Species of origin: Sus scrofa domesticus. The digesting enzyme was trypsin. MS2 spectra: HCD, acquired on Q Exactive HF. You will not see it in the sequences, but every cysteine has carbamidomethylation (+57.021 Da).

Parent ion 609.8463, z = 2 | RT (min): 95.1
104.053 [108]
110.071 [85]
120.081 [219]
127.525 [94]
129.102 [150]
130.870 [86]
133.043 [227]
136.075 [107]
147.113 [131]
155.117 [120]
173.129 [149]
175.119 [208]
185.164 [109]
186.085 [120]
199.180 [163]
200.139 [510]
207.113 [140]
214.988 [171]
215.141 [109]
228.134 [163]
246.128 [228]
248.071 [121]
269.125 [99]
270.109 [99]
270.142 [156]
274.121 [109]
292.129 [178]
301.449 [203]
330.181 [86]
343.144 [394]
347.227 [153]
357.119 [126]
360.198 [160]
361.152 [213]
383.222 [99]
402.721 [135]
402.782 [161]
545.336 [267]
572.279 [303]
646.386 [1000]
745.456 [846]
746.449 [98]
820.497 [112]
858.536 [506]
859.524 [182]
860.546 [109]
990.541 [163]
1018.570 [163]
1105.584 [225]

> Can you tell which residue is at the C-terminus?
That is arginine (R).

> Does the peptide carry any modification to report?
Modifications to report: none.

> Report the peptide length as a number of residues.
Its length is 11 residues.

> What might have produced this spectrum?
LSCLVTGLVTR
Reliability: firm, 99%

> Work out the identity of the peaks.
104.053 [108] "unassigned"
110.071 [85] "unassigned"
120.081 [219] "unassigned"
127.525 [94] "unassigned"
129.102 [150] "unassigned"
130.870 [86] "unassigned"
133.043 [227] "imm C(cam)"
136.075 [107] "unassigned"
147.113 [131] "unassigned"
155.117 [120] "unassigned"
173.129 [149] "a2"
175.119 [208] "y1"
185.164 [109] "unassigned"
186.085 [120] "unassigned"
199.180 [163] "unassigned"
200.139 [510] "unassigned"
207.113 [140] "unassigned"
214.988 [171] "unassigned"
215.141 [109] "unassigned"
228.134 [163] "unassigned"
246.128 [228] "internal CL-28"
248.071 [121] "internal SC"
269.125 [99] "unassigned"
270.109 [99] "unassigned"
270.142 [156] "unassigned"
274.121 [109] "internal CL"
292.129 [178] "unassigned"
301.449 [203] "unassigned"
330.181 [86] "unassigned"
343.144 [394] "b3-18"
347.227 [153] "unassigned"
357.119 [126] "unassigned"
360.198 [160] "unassigned"
361.152 [213] "b3"
383.222 [99] "unassigned"
402.721 [135] "unassigned"
402.782 [161] "unassigned"
545.336 [267] "y5"
572.279 [303] "unassigned"
646.386 [1000] "y6"
745.456 [846] "y7"
746.449 [98] "unassigned"
820.497 [112] "unassigned"
858.536 [506] "y8"
859.524 [182] "unassigned"
860.546 [109] "unassigned"
990.541 [163] "unassigned"
1018.570 [163] "y9"
1105.584 [225] "y10"

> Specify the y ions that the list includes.
y1, y5, y6, y7, y8, y9 and y10.

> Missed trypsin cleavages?
No missed cleavages.

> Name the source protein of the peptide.
Ig mu chain C region (A0A8D0WBN2), residues 428 to 438 (shared; other genes: 23).

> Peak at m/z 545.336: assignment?
Ion y5 is the peak at m/z 545.336: the last 5 residues (GLVTR), charge 1+.